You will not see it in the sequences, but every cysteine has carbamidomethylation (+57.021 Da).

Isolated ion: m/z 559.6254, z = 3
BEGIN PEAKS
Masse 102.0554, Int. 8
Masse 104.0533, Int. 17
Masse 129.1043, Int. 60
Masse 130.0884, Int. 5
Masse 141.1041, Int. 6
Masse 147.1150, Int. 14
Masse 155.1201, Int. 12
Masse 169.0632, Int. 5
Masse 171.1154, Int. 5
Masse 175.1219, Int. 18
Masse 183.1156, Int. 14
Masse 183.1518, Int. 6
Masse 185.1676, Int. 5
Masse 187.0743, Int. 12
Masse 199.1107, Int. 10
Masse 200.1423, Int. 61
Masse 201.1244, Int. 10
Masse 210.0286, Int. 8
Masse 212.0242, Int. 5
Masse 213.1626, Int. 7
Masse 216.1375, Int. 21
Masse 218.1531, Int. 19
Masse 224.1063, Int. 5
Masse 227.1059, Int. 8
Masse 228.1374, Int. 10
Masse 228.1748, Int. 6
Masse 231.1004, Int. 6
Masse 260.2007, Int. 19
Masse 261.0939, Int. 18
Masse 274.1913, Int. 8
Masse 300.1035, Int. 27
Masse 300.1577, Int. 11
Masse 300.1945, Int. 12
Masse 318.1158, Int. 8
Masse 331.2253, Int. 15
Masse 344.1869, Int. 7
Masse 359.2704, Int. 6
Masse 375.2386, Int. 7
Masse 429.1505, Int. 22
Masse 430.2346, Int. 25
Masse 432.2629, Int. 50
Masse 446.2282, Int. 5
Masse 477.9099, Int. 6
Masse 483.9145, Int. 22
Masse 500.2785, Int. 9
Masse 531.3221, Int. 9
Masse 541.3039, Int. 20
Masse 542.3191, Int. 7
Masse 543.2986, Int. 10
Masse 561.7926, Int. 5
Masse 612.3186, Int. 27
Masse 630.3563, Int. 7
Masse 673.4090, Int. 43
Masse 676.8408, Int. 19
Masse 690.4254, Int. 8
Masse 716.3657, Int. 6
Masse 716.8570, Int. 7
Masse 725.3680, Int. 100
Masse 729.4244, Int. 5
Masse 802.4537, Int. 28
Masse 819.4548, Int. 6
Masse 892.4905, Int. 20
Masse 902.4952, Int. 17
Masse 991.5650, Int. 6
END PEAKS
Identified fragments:
- imm. E, 102.0554
- y1, 175.1219
- a2, 200.1423
- b2, 228.1374
- y2, 331.2253
- y12^3, 483.9145
- y9^2, 561.7926
- y10^2, 612.3186
- y11^2, 676.8408
- y12-H2O^2, 716.3657
- y12-NH3^2, 716.8570
- y12^2, 725.3680
Match: NLPETYNAQSLDRR
Certainty: fairly confident, 90%
Other contenders: none in contention
Calculated monoisotopic mass: 1675.8278 Da
Share of listed intensity explained: 30%
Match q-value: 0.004
Protein match: Protein DltD (dltD, A0A291KH91)
Residues: 237-250
Measured neutral mass: 1675.854 Da
Order taken from the database: N1-L2, Y6-D12
Probable co-eluting peptide: EGMELQGTVR/2 at m/z 560.29, with b2 187.0743, y2 274.1913, b3 318.1158, y3 375.2386, y4 432.2629, y6 673.4090, y7 802.4537

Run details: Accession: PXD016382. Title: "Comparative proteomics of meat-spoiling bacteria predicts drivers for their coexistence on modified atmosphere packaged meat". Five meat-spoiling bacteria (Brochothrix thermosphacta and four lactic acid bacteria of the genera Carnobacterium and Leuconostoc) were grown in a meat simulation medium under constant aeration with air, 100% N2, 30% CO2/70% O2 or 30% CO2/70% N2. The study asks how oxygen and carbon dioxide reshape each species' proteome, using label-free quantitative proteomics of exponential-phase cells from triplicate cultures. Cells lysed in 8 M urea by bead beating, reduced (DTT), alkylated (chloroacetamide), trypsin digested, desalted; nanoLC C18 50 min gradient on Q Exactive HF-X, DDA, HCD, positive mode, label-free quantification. The sample: material: bacterial cells; medium: meat simulation medium; time: exponential growth phase. The proteins had been digested by trypsin. The instrument in this experiment was Q Exactive HF-X; ions were fragmented by HCD.